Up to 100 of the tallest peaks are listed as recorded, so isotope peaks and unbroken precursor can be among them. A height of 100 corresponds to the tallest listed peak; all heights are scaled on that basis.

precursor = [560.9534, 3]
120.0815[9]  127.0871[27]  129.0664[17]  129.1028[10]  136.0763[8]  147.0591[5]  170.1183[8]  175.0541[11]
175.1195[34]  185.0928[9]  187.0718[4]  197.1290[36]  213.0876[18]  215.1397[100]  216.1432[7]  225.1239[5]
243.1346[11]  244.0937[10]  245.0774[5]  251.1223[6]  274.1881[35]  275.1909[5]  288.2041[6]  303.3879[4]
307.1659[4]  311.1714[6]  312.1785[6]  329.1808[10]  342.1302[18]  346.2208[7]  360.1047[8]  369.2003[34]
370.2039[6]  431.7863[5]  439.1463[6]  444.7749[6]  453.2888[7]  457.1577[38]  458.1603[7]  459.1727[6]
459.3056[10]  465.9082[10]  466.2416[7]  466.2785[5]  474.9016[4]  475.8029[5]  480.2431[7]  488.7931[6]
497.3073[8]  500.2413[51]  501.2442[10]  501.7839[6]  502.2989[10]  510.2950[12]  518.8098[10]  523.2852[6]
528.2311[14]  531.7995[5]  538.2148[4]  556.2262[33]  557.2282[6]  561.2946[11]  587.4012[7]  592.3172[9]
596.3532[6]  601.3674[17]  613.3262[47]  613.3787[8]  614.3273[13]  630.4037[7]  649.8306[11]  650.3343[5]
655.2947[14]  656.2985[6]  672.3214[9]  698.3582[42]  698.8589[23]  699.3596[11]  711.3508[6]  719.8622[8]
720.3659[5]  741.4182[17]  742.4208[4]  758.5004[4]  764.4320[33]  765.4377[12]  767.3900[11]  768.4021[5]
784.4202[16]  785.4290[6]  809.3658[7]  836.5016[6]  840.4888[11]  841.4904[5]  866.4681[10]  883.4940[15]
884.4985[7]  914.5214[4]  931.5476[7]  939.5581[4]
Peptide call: no peptide assigned

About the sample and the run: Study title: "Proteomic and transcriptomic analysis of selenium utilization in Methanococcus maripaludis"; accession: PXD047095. Species sampled: Methanococcus maripaludis. Sample conditions: strain: JJ (DSM 2067); genome: CP026606; material: cells; medium: McSe medium. Enzyme used for proteolysis: trypsin. Spectra were acquired by HCD fragmentation; the instrument was Q Exactive.